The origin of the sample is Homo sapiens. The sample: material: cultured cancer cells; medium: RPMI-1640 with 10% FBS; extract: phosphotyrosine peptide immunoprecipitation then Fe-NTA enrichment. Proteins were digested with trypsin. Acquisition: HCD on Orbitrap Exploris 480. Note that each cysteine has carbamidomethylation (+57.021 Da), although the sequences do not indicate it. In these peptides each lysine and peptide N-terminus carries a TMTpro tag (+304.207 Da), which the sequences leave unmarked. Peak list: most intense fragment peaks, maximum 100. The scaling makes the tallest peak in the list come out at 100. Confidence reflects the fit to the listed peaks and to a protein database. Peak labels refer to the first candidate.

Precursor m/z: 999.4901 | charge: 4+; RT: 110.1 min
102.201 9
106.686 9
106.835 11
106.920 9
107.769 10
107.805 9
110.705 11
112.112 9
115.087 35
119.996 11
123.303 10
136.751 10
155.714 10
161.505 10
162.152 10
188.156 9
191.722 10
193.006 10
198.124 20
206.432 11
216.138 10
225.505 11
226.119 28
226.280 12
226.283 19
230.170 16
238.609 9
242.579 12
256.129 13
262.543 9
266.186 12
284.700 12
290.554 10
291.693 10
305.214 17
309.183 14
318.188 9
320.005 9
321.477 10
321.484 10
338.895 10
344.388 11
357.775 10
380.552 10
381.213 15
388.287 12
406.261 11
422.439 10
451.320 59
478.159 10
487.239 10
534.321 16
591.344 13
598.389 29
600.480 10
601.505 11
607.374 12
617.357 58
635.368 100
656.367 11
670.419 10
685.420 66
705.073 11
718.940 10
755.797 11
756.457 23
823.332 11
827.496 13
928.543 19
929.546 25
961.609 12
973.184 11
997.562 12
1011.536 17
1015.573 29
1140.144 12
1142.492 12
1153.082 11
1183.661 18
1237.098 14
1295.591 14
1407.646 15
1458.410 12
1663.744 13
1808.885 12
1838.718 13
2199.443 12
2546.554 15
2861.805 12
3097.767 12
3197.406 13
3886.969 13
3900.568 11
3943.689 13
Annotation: 256.129: int. SPA, 305.214: tag ion, 381.213: int. PPVS, 406.261: b1+, 451.320: y1+, 534.321: b2+, 598.389: y2+, 607.374: a3+, 617.357: b3-H2O+, 635.368: b3+, 685.420: y3+, 756.457: y4+, 827.496: y5+, 928.543: b6+, 997.562: b7-H2O+, 1015.573: b7+, 1183.661: b9+
Interpretation: TQTPPVSPAPQPTEERLPSS[+79.9663]PVY[+79.9663]EDAASFK (0.55); or TQTPPVSPAPQPTEERLPS[+79.9663]SPVY[+79.9663]EDAASFK (0.15); or TQTPPVSPAPQPT[+79.9663]EERLPSSPVY[+79.9663]EDAASFK (0.10)
Neutral mass: 3993.931 Da